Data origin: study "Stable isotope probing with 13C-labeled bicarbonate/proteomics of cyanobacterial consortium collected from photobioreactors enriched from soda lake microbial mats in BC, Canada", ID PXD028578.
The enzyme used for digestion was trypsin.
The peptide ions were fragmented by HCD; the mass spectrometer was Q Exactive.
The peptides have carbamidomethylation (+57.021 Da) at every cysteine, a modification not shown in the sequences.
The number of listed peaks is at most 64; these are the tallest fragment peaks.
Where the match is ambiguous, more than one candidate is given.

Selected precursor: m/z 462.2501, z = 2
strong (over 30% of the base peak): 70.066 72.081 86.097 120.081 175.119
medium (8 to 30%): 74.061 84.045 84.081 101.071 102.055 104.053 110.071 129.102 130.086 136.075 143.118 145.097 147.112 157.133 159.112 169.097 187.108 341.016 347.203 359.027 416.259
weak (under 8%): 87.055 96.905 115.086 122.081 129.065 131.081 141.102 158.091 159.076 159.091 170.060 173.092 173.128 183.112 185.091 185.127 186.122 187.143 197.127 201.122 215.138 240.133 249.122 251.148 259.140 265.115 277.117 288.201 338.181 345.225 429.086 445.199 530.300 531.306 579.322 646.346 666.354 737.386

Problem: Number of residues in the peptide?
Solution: 9 residues.

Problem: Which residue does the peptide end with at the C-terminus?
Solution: Residue: arginine (R).

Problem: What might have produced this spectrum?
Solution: VSASYALGR [firm]

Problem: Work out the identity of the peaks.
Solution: {"imm(V)": 72.081, "imm(L/I)": 86.097, "int. SA-CO": 131.081, "imm(Y)": 136.075, "int. AL-CO": 157.133, "y1-NH3": 158.091, "int. SA": 159.076, "a2": 159.112, "b2-H2O": 169.097, "y1": 175.119, "int. AL": 185.127, "b2": 187.108, "b3-H2O": 240.133, "y3": 345.225, "y4": 416.259, "y5": 579.322, "y6": 666.354, "y7": 737.386}

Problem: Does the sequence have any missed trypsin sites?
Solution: None were missed.

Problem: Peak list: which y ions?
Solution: y1, y3, y4, y5, y6 and y7.

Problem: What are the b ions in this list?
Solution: b2.

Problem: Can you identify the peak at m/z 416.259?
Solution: The ion observed at m/z 416.259 is y4. It represents the last 4 residues (ALGR), charge 1+.